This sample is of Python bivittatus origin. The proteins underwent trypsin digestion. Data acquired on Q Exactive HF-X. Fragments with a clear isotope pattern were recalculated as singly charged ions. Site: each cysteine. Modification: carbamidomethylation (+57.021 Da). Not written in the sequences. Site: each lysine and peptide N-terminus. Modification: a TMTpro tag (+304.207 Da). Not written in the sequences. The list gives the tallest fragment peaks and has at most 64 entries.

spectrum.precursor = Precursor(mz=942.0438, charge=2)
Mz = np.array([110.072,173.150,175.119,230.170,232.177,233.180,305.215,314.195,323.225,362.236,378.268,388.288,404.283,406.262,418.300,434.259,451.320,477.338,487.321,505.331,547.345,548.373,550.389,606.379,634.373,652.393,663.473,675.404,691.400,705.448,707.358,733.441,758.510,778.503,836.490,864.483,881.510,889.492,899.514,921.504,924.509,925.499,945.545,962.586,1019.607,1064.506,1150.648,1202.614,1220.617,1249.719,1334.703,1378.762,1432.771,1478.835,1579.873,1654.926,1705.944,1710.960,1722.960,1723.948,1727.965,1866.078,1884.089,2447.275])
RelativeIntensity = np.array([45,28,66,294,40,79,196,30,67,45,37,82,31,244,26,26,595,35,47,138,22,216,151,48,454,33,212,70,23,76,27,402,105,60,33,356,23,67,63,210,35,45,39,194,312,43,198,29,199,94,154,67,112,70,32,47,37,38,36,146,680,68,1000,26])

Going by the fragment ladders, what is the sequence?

With m/z 942.0438 and charge 2+, the precursor has a neutral mass of 1882.073 Da.

Take water plus a proton (19.018) as the start and read the y series from the C-terminus:
y1 451.320: +432.302 = K(+304.21)
y2 550.389: +99.069 = V
y3 663.473: +113.084 = L/I
y4 778.503: +115.030 = D
y6 962.586: +184.083 = possibly P + S
y7 1019.607: +57.021 = G
y8 1150.648: +131.041 = M
y9 1249.719: +99.071 = V
y10 1378.762: +129.043 = E
The last y ion falls 504.32 short of MH+, which corresponds to possibly L/I + S, or T + V, after taking off the terminal +304.21

b series read N-terminus first; origin at a proton (1.007):
b1 406.262: +405.255 = T with the terminal +304.21
b2 505.331: +99.069 = V
b3 634.373: +129.042 = E
b4 733.441: +99.068 = V
b5 864.483: +131.042 = M
b6 921.504: +57.021 = G
b? 1220.617: +299.113 = an unassigned stretch
b? 1432.771: +212.154 = possibly L/I + V
From the final b ion to the whole peptide (MH+ minus water): 432.30 = K(+304.21)

What the steps support is TVEVMG[184.083]DLVK; they leave the rest open. L stands for leucine or isoleucine, which have the same mass.

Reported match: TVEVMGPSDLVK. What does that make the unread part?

184.083 = PS (calculated 184.085)
The peptide's calculated mass is 1882.073 Da.

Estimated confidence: 99%
Peak identities:
451.320 → y1
634.373 → b3
733.441 → b4
864.483 → b5
1019.607 → y7
406.262 → b1
663.473 → y3
921.504 → b6
1220.617 → b9
1150.648 → y8
305.215 → cleaved tag
962.586 → y6
550.389 → y2
505.331 → b2
1432.771 → b11
1249.719 → y9
705.448 → a4
1378.762 → y10
778.503 → y4
606.379 → a3
487.321 → b2-H2O
378.268 → a1
477.338 → a2
836.490 → a5
1202.614 → b9-H2O